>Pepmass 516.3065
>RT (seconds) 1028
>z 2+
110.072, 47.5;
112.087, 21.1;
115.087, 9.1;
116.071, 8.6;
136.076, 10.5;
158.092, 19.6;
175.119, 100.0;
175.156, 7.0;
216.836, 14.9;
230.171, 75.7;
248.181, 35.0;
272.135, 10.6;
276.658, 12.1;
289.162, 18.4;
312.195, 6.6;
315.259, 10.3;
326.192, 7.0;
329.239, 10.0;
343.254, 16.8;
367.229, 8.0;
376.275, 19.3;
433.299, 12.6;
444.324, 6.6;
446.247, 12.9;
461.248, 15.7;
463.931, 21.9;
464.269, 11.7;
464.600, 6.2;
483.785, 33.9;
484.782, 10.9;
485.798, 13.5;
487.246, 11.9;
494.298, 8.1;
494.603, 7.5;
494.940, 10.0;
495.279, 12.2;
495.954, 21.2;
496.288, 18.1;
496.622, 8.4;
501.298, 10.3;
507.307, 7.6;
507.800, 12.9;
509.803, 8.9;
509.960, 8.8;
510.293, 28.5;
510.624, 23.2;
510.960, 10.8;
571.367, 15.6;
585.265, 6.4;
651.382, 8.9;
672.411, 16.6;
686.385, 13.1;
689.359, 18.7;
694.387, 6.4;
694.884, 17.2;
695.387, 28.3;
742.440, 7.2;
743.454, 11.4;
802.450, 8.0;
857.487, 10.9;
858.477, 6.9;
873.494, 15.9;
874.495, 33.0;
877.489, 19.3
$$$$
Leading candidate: [TMT6plex]-IVETANR - 98%
Chemical formula: C41[13C]4H79N12[15N]O14
Precursor mass error: +1.0 ppm
Explained intensity: 36%
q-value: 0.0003
Protein: RGD1560158 (Predicted), isoform CRA_b (Ndufaf2, A6I5J8)
Protein positions: 51-57
Stretches of unproven order: V2-E3
What each peak is: 112.087 -> imm(R-NH3) | 158.092 -> y1-NH3 | 175.119 -> y1 | 230.171 -> cleaved tag | 272.135 -> y2-NH3 | 289.162 -> y2 | 315.259 -> a1 | 343.254 -> b1 | 461.248 -> y4 | 507.307 -> parent-H2O 2+ | 507.800 -> parent-NH3 2+ | 571.367 -> b3 | 672.411 -> b4 | 689.359 -> y6 | 743.454 -> b5 | 857.487 -> b6

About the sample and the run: The sample was prepared from Rattus norvegicus. Experimental condition: material: adenohypophysis; multiplexed conditions: negative control and GnRH (gonadorelin) treated. Enzymatic digestion was performed using trypsin. For these measurements the instrument was Q Exactive HF and fragmentation was done by HCD.